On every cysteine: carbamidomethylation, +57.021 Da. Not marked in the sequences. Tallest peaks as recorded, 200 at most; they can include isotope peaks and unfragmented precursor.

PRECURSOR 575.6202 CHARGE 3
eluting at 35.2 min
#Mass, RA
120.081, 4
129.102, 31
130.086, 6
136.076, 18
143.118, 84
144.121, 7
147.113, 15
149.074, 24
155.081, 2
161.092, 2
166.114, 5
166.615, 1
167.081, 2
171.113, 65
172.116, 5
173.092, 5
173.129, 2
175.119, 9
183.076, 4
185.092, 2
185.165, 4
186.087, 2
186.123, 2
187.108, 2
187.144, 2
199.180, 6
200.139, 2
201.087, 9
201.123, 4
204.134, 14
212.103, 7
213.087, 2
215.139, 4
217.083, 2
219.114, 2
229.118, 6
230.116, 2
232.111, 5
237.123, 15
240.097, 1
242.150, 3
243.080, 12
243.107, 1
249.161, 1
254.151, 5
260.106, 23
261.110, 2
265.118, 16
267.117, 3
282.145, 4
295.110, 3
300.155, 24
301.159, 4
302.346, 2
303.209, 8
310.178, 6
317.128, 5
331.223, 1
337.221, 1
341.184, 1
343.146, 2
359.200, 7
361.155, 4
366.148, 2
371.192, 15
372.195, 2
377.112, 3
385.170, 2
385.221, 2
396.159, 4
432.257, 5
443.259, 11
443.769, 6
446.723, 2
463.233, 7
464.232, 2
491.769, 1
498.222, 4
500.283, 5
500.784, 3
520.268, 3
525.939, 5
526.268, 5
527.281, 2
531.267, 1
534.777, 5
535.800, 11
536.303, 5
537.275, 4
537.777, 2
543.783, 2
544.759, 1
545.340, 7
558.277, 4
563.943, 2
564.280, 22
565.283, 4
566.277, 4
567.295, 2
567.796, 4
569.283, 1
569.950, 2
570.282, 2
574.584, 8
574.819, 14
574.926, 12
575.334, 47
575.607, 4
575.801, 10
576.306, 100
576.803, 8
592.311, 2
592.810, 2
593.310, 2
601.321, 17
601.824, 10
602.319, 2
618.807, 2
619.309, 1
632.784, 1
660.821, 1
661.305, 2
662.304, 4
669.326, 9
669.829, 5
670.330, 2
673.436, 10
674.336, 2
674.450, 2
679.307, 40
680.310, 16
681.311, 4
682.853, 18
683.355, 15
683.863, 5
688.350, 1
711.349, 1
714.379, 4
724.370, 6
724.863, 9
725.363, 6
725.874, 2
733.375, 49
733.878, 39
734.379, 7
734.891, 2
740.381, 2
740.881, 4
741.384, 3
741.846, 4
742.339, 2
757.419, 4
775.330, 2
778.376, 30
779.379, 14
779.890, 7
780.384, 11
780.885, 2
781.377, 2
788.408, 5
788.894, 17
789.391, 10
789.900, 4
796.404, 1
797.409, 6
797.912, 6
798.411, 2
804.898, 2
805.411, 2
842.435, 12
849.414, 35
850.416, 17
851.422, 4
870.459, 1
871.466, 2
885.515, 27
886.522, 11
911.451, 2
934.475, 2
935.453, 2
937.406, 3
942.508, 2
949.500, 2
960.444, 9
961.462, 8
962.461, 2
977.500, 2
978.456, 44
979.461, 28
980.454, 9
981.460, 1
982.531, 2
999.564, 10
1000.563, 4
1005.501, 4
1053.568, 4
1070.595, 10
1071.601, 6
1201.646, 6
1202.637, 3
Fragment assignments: 147.113 y1 +K, 432.257 y3 +ER, 545.340 y4 +I, 673.436 y5 +K, 337.221 y5^2+, 885.515 y7 +PD, 443.259 y7^2+, 999.564 y8 +N, 500.283 y8^2+, 1070.595 y9 +A, 535.800 y9^2+, 1201.646 y10 +M, 601.321 y10^2+, 682.853 y11^2+ +Y, 733.375 y12^2+ +T, 797.409 y13^2+ +Q, 260.106 b2 +MQ, 361.155 b3 +T, 129.102 y1-18, 130.086 y1-17, 982.531 y8-17, 491.769 y8-17^2+, 1053.568 y9-17, 592.311 y10-18^2+, 592.810 y10-17^2+, 674.336 y11-17^2+, 724.370 y12-18^2+, 724.863 y12-17^2+, 788.408 y13-18^2+, 788.894 y13-17^2+, 243.080 b2-17, 343.146 b3-18, 232.111 a2, 569.950 precursor-17^3+, 317.128 int MAN, 341.184 int PDK, 366.148 int YMA, 396.159 int TYM, 136.076 imm(Y), 261.110 b2 13C, 500.784 y8^2+ 13C, 536.303 y9^2+ 13C, 570.282 precursor-17^3+ 13C, 593.310 y10-17^2+ 13C, 601.824 y10^2+ 13C, 683.355 y11^2+ 13C, 683.863 y11^2+ 13C2, 725.363 y12-17^2+ 13C, 733.878 y12^2+ 13C, 734.379 y12^2+ 13C2, 789.391 y13-17^2+ 13C, 789.900 y13-17^2+ 13C2, 797.912 y13^2+ 13C, 798.411 y13^2+ 13C2, 886.522 y7 13C, 1000.563 y8 13C, 1071.601 y9 13C
Leading candidate: MQTYMANPDKIERK
Reliability: 99%
Competing matches: none
PTMs: none | Molecular formula: C73H121N21O23S2 | Calculated monoisotopic mass: 1723.8386 Da | Mass error: +0.1 ppm | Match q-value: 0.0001 | Measured neutral mass: 1723.839 Da

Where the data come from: The proteins had been digested by trypsin.